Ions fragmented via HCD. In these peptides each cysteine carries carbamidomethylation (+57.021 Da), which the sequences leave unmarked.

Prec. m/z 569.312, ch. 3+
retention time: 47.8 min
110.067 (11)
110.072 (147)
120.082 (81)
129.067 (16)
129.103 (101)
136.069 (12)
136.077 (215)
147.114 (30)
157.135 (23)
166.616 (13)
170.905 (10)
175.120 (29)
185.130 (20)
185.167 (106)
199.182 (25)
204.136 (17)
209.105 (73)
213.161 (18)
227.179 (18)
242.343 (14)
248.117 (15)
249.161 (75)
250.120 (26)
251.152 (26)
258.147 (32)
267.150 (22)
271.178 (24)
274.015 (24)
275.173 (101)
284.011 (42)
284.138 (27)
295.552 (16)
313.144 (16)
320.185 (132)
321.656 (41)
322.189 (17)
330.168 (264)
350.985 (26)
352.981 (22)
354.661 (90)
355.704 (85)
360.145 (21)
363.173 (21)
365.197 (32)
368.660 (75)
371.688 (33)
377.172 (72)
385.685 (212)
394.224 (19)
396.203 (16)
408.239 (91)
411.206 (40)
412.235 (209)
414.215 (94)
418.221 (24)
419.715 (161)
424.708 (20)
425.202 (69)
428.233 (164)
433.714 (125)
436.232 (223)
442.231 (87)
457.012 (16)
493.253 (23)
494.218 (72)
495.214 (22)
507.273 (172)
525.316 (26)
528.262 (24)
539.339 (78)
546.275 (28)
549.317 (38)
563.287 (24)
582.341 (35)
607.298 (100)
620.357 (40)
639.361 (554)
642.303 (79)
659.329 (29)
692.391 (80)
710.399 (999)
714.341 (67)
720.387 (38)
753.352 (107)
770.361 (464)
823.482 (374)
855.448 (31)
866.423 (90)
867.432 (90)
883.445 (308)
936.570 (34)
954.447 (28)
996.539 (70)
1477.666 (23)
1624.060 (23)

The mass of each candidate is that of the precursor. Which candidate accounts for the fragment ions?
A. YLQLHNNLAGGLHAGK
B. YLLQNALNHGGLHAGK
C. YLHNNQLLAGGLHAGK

C, that is, YLHNNQLLAGGLHAGK. Tally of matched b and y ions: 14 for A, 8 for B and 21 for C.

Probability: 99%
Assigned peaks: immonium H (110.072), int(AG) (129.067), y1-18 (129.103), immonium Y (136.077), y1 (147.114), int(LA-28) (157.135), int(LA) (185.130), int(LL-28) (199.182), y2 (204.136), int(HA) (209.105), int(LL) (227.179), a2 (249.161), int(LH) (251.152), y3-17 (258.147), y3 (275.173), b5-17^2 (313.144), y7^2 (320.185), b5^2 (321.656), int(LHA) (322.189), y8^2 (355.704), int(LHN) (365.197), b6-17^2 (377.172), b6^2 (385.685), y4-18 (394.224), b3-18 (396.203), y4 (412.235), b3 (414.215), b7-17^2 (433.714), b7^2 (442.231), int(HNNQ) (494.218), y5 (525.316), b4 (528.262), y6 (582.341), y7 (639.361), b5 (642.303), y8 (710.399), b6 (770.361), y9 (823.482), a7 (855.448), b7-17 (866.423), b7-17 13C (867.432), b7 (883.445), y10 (936.570), b8 (996.539)